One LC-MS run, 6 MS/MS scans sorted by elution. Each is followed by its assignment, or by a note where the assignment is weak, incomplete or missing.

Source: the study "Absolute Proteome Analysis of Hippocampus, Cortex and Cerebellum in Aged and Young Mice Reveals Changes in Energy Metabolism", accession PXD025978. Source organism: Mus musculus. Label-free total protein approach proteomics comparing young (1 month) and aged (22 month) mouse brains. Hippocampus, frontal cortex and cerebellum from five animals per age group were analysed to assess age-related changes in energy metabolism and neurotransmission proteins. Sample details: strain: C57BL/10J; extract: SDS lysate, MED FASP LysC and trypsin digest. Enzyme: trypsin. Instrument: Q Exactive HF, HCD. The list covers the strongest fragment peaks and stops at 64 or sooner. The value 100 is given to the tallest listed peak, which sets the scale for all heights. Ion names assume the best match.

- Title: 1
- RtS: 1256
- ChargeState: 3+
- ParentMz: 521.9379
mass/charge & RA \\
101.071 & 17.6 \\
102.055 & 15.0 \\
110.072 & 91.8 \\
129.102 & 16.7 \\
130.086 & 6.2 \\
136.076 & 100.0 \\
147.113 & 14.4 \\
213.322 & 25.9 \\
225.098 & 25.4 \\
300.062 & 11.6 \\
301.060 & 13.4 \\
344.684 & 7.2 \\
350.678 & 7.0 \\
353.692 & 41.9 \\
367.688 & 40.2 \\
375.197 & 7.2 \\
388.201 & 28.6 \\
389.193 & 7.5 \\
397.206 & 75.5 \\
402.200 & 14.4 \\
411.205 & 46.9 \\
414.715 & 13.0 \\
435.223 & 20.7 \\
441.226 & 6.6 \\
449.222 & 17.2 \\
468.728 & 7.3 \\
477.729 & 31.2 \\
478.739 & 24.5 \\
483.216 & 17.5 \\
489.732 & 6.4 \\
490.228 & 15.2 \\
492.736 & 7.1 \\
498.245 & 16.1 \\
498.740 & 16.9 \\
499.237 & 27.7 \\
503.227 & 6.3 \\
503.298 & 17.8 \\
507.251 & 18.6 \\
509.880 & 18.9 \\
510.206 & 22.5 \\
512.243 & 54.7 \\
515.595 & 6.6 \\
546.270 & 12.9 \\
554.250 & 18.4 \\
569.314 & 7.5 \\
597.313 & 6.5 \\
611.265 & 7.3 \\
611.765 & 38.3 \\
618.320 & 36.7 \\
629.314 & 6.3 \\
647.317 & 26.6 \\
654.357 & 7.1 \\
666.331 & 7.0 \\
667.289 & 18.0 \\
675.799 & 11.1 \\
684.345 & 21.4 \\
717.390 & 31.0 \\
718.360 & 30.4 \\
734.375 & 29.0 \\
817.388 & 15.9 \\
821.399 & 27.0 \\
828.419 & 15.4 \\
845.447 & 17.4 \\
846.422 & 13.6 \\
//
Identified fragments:
101.071 immonium Q
102.055 immonium E
129.102 y1-H2O
130.086 y1-NH3
147.113 y1
350.678 b6-H2O++
414.715 y7-NH3++
503.298 y4
515.595 parent-H2O+++
546.270 b4
618.320 y5
629.314 b5-H2O
647.317 b5
654.357 b6-CH4SO
717.390 y6
718.360 b6
845.447 y7
846.422 b7
Best candidate: RM(ox)IETAQVDERAK picked at isotope +1
Estimated confidence: 99%
Backbone bonds with an ion: 7 of 12; Order not fixed by the main ion series: R1-E4, E10-A12

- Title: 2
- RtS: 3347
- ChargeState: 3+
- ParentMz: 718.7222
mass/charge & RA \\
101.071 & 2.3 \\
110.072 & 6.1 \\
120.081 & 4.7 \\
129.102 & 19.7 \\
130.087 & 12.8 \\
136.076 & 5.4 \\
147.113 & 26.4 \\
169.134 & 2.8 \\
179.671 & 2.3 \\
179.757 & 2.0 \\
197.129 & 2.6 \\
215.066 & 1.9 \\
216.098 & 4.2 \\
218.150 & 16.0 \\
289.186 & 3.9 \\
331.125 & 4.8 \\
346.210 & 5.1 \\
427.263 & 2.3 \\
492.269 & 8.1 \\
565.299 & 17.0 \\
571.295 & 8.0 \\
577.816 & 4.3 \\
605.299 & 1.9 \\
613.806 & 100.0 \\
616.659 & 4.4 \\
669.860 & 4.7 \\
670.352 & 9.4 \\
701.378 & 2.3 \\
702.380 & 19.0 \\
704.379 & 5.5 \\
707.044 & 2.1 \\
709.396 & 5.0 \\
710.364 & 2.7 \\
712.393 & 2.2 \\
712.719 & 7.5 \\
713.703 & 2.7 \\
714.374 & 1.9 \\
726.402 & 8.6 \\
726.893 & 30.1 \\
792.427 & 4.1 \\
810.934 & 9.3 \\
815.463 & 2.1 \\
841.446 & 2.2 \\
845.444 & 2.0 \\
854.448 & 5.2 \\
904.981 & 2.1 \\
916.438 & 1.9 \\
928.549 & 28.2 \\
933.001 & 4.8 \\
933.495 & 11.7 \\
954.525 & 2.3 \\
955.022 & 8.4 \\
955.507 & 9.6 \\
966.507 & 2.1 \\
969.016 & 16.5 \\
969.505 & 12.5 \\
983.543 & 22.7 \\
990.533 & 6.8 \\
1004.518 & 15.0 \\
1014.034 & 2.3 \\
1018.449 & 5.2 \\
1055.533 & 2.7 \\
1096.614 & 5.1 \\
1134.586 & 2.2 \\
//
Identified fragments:
101.071 immonium Q
129.102 y1-H2O
130.087 y1-NH3
147.113 y1
218.150 y2
289.186 y3
346.210 y4
492.269 b9++
571.295 b4
577.816 y12-NH3++
605.299 b11-NH3++
613.806 b11++
670.352 b12++
702.380 y8
712.719 parent-H2O+++
726.893 b13++
792.427 y17++
810.934 b15++
815.463 y9
841.446 b7
845.444 b16-H2O++
854.448 b16++
904.981 b17++
928.549 y10
933.495 b18++
966.507 b9-NH3
969.016 b19++
1004.518 b20++
Best candidate: LWRDGRGAAQN(deam)IIPASTGAAK
Estimated confidence: 98%
Precursor mass error: +4.9 ppm; Backbone bonds with an ion: 12 of 20; Order not fixed by the main ion series: L1-D4, G5-G7, Q10-N11, P14-A15

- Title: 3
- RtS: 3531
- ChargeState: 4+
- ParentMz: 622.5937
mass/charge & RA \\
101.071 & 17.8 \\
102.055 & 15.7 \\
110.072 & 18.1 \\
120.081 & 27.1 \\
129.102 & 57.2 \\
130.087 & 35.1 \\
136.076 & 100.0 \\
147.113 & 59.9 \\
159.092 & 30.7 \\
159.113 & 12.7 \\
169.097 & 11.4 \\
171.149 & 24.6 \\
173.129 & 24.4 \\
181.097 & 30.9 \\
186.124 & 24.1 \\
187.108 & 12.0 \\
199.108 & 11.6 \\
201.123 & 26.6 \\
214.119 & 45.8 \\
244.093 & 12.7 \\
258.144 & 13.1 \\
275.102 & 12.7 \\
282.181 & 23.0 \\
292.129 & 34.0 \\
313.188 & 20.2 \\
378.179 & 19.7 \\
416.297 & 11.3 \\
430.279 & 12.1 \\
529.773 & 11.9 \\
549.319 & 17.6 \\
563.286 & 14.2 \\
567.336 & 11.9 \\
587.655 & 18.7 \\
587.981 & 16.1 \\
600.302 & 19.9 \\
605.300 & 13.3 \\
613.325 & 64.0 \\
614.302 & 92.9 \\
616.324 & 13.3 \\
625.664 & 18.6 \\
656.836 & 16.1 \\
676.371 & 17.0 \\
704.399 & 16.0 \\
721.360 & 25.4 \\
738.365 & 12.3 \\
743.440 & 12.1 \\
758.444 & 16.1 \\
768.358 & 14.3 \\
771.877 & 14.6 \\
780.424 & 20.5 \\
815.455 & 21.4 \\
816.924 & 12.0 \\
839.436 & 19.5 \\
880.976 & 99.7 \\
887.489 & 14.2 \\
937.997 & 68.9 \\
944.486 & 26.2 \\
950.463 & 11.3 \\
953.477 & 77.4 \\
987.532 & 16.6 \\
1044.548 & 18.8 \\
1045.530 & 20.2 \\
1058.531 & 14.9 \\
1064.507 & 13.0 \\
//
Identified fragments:
102.055 immonium E
110.072 immonium H
129.102 y1-H2O
130.087 y1-NH3
147.113 y1
173.129 a2
201.123 b2
282.181 b3-H2O
313.188 y5-NH3++
416.297 y3
587.655 y15+++
625.664 y16+++
743.440 y6
880.976 y15++
937.997 y16++
987.532 y17++
1044.548 y18++
Best candidate: ISVVNVNPTNIRPHSDTPEIRK picked at isotope +1
Estimated confidence: 90%
Backbone bonds with an ion: 8 of 21; Order not fixed by the main ion series: I1-S2, P8-D16, T17-E19, I20-R21

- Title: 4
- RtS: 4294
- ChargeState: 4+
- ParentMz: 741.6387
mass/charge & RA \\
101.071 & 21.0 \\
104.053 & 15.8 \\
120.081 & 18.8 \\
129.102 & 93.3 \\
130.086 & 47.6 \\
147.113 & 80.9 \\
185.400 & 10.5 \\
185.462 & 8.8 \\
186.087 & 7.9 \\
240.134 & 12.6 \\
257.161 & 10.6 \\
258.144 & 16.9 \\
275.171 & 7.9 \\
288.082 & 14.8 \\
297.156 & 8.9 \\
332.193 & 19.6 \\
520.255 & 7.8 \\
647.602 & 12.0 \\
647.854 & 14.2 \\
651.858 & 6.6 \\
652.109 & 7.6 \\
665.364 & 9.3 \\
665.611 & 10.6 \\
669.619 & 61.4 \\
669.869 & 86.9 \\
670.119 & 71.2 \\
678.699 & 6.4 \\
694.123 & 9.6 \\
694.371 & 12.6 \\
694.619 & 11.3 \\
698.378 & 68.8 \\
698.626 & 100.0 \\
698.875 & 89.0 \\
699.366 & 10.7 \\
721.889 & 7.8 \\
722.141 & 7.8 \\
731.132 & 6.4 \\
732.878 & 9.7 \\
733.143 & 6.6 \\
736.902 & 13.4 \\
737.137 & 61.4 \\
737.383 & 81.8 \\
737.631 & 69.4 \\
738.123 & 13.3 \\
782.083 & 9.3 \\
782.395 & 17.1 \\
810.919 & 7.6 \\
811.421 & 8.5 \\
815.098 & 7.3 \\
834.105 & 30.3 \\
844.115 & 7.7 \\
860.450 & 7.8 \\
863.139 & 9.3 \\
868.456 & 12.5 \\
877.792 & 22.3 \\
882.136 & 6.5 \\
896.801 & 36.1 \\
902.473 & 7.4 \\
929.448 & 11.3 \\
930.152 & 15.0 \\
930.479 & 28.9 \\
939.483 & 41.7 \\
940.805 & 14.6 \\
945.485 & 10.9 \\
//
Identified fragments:
101.071 immonium Q
104.053 immonium M
120.081 immonium F
129.102 y1-H2O
130.086 y1-NH3
147.113 y1
257.161 y2-H2O
258.144 y2-NH3
275.171 y2
288.082 b3
332.193 y3
520.255 y5
669.619 y25++++
669.869 y25++++ M+1
670.119 y25++++ M+2
678.699 y19+++
698.378 y26++++
698.626 y26++++ M+1
698.875 y26++++ M+2
737.137 parent-NH3++++
737.383 parent-NH3++++ M+1
737.631 parent-NH3++++ M+2
810.919 y15-NH3++
811.421 y15-NH3++ M+1
815.098 b23+++
834.105 b24+++
860.450 y16-NH3++
877.792 b25+++
929.448 b9
939.483 b27+++
Best candidate: GDDAPRAVFPSIVGRPRHQGVMVGMGQK picked at isotope +1
Estimated confidence: 90%
Backbone bonds with an ion: 8 of 27; Order not fixed by the main ion series: G1-D2, A4-F9, P10-V23

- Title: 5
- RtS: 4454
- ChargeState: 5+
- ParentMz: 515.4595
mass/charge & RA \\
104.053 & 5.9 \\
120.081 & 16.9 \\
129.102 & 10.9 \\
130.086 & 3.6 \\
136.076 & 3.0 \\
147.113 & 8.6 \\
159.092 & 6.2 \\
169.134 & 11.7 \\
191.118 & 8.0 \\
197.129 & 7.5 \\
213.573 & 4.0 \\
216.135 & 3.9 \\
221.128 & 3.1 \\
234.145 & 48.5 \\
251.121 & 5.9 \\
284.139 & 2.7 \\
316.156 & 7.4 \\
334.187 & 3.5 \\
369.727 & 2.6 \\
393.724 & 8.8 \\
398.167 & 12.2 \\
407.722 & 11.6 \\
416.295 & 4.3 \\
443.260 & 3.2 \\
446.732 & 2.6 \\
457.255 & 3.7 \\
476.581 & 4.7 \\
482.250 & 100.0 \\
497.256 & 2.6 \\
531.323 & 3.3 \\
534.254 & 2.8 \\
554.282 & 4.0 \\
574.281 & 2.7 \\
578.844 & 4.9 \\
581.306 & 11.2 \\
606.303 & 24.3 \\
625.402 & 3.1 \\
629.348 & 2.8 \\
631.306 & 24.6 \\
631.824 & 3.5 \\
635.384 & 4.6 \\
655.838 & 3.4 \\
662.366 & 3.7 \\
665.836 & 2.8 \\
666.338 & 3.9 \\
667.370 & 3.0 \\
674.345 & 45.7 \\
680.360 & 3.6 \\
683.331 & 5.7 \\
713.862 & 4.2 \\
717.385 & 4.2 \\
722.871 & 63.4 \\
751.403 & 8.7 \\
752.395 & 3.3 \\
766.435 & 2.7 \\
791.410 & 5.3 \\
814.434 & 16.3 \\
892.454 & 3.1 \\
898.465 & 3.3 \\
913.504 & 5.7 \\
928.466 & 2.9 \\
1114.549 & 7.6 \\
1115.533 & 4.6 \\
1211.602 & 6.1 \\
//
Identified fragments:
104.053 immonium M
120.081 immonium F
129.102 y1-H2O
130.086 y1-NH3
147.113 y1
159.092 immonium W
191.118 a2
416.295 y3
446.732 y7++
497.256 y8++
531.323 y4
554.282 y9++
631.824 b11++
662.366 y5
683.331 b12++
791.410 y6
892.454 y7
Best candidate: AFWDVHRPVPGCVNTTEMDIRK picked at isotope +2
Estimated confidence: 90%
Backbone bonds with an ion: 10 of 21; Order not fixed by the main ion series: A1-G11, I20-R21

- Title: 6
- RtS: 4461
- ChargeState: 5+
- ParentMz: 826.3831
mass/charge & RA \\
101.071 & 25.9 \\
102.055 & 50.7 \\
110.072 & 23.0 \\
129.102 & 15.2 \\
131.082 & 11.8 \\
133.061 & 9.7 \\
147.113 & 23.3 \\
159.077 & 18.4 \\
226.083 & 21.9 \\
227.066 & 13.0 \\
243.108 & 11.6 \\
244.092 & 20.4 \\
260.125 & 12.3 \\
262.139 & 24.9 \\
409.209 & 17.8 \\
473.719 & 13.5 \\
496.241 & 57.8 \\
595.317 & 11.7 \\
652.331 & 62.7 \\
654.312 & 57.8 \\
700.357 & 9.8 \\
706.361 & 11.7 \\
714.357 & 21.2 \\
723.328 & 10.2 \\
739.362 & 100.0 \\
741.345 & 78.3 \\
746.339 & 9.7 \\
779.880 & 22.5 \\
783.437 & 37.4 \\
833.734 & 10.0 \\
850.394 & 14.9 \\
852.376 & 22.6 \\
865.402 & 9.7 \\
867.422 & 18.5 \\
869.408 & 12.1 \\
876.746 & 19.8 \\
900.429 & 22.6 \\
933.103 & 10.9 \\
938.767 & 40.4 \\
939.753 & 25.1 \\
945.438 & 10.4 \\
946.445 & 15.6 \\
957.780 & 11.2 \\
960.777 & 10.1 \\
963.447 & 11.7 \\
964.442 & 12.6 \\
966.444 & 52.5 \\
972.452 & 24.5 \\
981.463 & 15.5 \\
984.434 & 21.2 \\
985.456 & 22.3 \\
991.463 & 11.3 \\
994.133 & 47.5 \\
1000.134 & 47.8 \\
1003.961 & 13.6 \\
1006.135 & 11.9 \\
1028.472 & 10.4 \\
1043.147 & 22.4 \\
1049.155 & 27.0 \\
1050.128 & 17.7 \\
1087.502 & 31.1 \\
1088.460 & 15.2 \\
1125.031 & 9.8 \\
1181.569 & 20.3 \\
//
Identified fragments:
101.071 immonium Q
102.055 immonium E
110.072 immonium H
129.102 y1-H2O
131.082 a2
147.113 y1
159.077 b2
226.083 int EN-H2O
243.108 int QN
244.092 int EN
260.125 b3
262.139 y2
409.209 y3
496.241 y4
595.317 y5
652.331 y6
714.357 b13++
739.362 y7
779.880 b14++
833.734 b21+++
850.394 y8-NH3
867.422 y8
876.746 b22+++
900.429 b23+++
938.767 b24+++
946.445 b16++
963.447 y9-H2O
964.442 y9-NH3
972.452 b25+++
981.463 y9
1003.961 b17++
1006.135 b26+++
1049.155 b27+++
1125.031 b19++
1181.569 b20++
Best candidate: TGTLTQNRM(ox)TVAHMWFDNQIHEADTTENQSGVSFDK picked at isotope +2
Estimated confidence: 60%
Alternative assignments: TGTLTQNRMTVAHM(ox)WFDNQIHEADTTENQSGVSFDK picked at isotope +2 30%; TGTLTQNRMTVAH(ox)MWFDNQIHEADTTENQSGVSFDK picked at isotope +2 5%
The peaks do not settle the modification site.